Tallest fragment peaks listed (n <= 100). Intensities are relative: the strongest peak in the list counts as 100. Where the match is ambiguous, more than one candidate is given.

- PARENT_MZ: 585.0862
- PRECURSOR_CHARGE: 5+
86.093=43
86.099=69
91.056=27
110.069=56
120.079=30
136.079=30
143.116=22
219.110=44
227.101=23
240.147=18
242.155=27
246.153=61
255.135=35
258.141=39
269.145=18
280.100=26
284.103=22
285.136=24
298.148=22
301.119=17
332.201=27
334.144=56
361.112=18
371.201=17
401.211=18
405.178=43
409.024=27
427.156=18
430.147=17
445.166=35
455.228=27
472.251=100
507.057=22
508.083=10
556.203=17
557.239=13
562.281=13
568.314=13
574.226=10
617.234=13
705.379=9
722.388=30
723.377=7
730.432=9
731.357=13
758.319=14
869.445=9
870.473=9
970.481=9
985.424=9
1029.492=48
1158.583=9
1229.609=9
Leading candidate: FAIIDAVNGEEYLSGLAEC[+57.0215]FHLPEAR (prob. 0.60)
Annotation: 86.10 (imm. L/I) | 110.07 (imm. H) | 120.08 (imm. F) | 136.08 (imm. Y) | 219.11 (b2) | 227.10 (int. PE) | 246.15 (y2) | 258.14 (int. LSG) | 332.20 (b3) | 445.17 (int. C[+57.0215]FH) | 455.23 (y4-NH3) | 472.25 (y4) | 568.31 (y5-NH3) | 705.38 (y6-NH3) | 722.39 (y6) | 869.45 (y7) | 1029.49 (y8)

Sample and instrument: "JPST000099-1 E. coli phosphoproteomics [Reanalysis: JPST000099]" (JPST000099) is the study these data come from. The biological material was derived from Escherichia coli. Experimental condition: extract: phosphopeptide enrichment. Digestion of the proteins employed trypsin. MS/MS acquired on TripleTOF 5600.